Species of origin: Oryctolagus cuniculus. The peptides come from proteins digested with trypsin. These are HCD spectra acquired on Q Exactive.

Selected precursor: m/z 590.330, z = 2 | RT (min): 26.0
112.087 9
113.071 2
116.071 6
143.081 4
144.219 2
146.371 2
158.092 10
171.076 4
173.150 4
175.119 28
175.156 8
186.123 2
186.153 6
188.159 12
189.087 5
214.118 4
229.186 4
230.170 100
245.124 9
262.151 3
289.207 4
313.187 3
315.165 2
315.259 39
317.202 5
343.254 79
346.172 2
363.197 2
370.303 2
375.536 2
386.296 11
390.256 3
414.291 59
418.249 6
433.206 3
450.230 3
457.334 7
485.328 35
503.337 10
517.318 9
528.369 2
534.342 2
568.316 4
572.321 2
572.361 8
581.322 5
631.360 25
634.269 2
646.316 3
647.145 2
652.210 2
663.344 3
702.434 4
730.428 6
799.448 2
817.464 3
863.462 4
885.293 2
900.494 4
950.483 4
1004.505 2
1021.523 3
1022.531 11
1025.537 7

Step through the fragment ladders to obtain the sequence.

Taking the precursor at m/z 590.330 with its charge of 2+, we get a neutral mass of 1178.645 Da.

y series, C-terminal end first, starting from the mass of water plus a proton (19.018):
y1 175.119: +156.101 = R
y2 262.151: +87.032 = S
y3 363.197: +101.046 = T
y4 450.230: +87.033 = S
y6 663.344: +213.114 = a gap that may be G + R, or N + V (this step gives no order)
y8 863.462: +200.118 = a gap that may be L/I + S, or T + V (this step gives no order)
Spacing between the final y ion and MH+: 316.19 = S with the terminal +229.16

In the b series, reading runs from the N-terminus and begins at a proton (1.007):
b1 317.202: +316.195 = S with the terminal +229.16
b2 418.249: +101.047 = T
b3 517.318: +99.069 = V
b4 631.360: +114.042 = N
b5 730.428: +99.068 = V
b6 817.464: +87.036 = S
From the final b ion to the full peptide (MH+, water subtracted): 344.18 = residues left unassigned

The peptide in the match is [+229.1629]-STVNVSTSR, at 1178.646 Da by calculation.

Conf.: 0.99
Ion assignments: immonium R-NH3 112.087 | y1-NH3 158.092 | y1 175.119 | whole tag 230.170 | y2-NH3 245.124 | y2 262.151 | a1 289.207 | int VNV 313.187 | int TVN 315.165 | b1 317.202 | y3-NH3 346.172 | y3 363.197 | a2 390.256 | b2 418.249 | y4-NH3 433.206 | y4 450.230 | b3 517.318 | p-H2O++ 581.322 | b4 631.360 | y6-NH3 646.316 | y6 663.344 | a5 702.434 | b5 730.428 | b6-H2O 799.448 | b6 817.464 | y8 863.462 | b7-H2O 900.494